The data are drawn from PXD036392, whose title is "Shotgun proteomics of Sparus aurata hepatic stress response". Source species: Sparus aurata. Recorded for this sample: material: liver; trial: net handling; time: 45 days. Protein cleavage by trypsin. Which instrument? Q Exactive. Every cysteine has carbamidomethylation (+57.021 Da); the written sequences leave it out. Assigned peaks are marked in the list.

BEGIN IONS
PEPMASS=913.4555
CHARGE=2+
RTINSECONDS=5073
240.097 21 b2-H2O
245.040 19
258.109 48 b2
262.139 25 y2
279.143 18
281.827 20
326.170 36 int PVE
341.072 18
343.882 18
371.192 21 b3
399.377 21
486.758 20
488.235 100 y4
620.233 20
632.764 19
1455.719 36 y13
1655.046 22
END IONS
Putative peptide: EQLPVEIQACAVPEDK
Chance of being right: 90%
Molecular formula: C78H128N20O28S
Calculated monoisotopic mass: 1824.8928 Da
Intensity explained: 59%
Backbone bonds with an ion: 4 of 15
From protein: Tubulin tyrosine ligase-like family, member 12 (TTLL12, A0A671VTM9)
Location: 240-255
Taxon: Sparus aurata
Neutral mass: 1824.896 Da